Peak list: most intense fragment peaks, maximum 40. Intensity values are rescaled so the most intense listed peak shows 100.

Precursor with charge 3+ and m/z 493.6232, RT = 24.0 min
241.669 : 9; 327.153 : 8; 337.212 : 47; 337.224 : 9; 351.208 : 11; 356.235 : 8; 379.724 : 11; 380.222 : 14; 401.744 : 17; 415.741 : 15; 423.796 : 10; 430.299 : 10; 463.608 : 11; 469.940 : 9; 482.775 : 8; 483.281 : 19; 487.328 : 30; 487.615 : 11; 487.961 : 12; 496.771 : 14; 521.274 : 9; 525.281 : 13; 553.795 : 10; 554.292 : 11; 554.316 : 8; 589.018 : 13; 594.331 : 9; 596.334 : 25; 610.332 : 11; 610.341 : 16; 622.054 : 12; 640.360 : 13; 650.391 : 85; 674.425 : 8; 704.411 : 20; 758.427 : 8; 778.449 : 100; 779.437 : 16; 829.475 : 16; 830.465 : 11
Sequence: AKRTPFGAYGGLLK, near certain, 99%
PTMs: none
Elemental formula: C69H111N19O17
Calculated mass: 1477.8405 Da
Share of listed intensity explained: 56%
Bonds covered: 10 of 13
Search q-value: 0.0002
Species: Mus musculus
Observed mass: 1477.848 Da
Order not fixed by the main ion series: T4-F6, L13-K14
Fragment matches: 351.208 = b(6) 2+, 356.235 = b(3), 379.724 = b(7) 2+, 430.299 = y(4), 469.940 = y(13) 3+, 487.328 = y(5), 487.615 = p-H2O 3+, 496.771 = b(9) 2+, 525.281 = b(10) 2+, 553.795 = b(11) 2+, 554.292 = b(11) 2+ isotope, 610.332 = b(12) 2+, 640.360 = y(12) 2+, 650.391 = y(6), 704.411 = y(13) 2+, 758.427 = b(7), 778.449 = y(8), 829.475 = b(8)

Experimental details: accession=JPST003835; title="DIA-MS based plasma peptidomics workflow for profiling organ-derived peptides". The origin of the sample is Mus musculus. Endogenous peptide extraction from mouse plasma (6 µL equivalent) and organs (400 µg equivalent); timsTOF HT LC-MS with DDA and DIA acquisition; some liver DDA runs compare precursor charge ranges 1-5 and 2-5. Experimental condition: material: liver; extract: endogenous peptide extract. No protease was used to prepare these peptides. Instrument for these spectra: timsTOF HT.